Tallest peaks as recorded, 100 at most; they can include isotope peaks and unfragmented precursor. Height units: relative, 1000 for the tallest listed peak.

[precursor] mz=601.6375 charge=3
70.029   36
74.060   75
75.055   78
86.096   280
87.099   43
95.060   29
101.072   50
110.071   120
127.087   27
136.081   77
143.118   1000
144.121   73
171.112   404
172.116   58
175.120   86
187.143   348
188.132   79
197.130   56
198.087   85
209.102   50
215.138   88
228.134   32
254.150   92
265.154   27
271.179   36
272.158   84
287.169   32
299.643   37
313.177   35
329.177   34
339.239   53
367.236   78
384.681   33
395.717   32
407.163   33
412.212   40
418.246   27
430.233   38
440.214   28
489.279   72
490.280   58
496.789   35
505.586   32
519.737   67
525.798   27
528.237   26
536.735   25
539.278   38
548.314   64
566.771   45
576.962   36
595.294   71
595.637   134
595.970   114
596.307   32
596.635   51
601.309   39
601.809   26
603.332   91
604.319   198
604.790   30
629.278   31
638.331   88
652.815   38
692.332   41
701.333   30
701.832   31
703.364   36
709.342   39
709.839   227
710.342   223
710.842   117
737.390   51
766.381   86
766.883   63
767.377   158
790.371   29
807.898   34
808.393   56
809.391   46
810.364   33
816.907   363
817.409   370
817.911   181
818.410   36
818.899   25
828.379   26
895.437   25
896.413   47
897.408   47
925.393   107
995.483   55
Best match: GITINTAHVEYN[Deamidated]SNIR [80%]
Measured neutral mass: 1801.891 Da
Annotated peaks: {"74.06": "imm. T", "86.10": "imm. L/I", "87.10": "imm. L/I 13C", "110.07": "imm. H", "143.12": "a2", "144.12": "a2 13C", "171.11": "b2", "172.12": "b2 13C", "175.12": "y1", "187.14": "internal-IT-CO", "197.13": "internal-IT-H2O", "209.10": "internal-AH", "215.14": "internal-IT", "228.13": "internal-IN", "254.15": "b3-H2O", "271.18": "y2-NH3", "272.16": "b3", "367.24": "b4-H2O", "395.72": "b8-H2O^2+", "430.23": "internal-TINT", "489.28": "y4", "566.77": "y9^2+", "595.64": "precursor-H2O^3+", "595.97": "precursor-H2O^3+ 13C", "596.31": "precursor-H2O^3+ 13C2", "652.82": "y11^2+", "692.33": "b13-H2O^2+", "701.33": "b13^2+", "701.83": "b13^2+ 13C", "709.84": "y12^2+", "710.34": "y12^2+ 13C", "710.84": "y12^2+ 13C2", "766.38": "y13^2+", "766.88": "y13^2+ 13C", "767.38": "y6", "807.90": "y14-H2O^2+", "808.39": "y14-NH3^2+", "816.91": "y14^2+", "817.41": "y14^2+ 13C", "817.91": "y14^2+ 13C2", "818.41": "y14^2+ 13C3", "896.41": "y7", "995.48": "y8"}

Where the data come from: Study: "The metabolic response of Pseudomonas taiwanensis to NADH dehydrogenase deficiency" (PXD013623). organism=Pseudomonas taiwanensis. Protein digestion was performed with trypsin. Instrument for these spectra: 6550 iFunnel Q-TOF LC/MS.